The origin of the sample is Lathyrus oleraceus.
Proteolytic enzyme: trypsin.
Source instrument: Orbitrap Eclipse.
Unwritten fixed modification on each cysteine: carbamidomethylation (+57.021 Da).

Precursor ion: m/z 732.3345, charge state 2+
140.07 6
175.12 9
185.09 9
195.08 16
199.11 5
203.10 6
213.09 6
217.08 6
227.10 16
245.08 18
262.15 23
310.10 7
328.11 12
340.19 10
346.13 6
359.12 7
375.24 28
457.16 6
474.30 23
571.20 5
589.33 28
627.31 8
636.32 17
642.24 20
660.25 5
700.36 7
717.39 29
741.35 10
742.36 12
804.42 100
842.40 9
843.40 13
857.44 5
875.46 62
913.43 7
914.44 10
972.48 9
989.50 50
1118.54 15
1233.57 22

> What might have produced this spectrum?
ETDENASQDVLSR 99%

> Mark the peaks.
804.42  y7
875.46  y8
989.50  y9
717.39  y6
375.24  y3
589.33  y5
262.15  y2
474.30  y4
1233.57  y11
642.24  b6-H2O
245.08  internal DE
1118.54  y10
328.11  b3-H2O
972.48  y9-NH3
175.12  y1
359.12  internal DEN
700.36  y6-NH3
213.09  b2-H2O
346.13  b3
203.10  a2
217.08  internal TD
457.16  b4-H2O
857.44  y8-H2O
571.20  b5-H2O
660.25  b6

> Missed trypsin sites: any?
None present.

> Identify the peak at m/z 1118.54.
The m/z 1118.54 peak is y10, meaning the last 10 residues (ENASQDVLSR), charge 1+.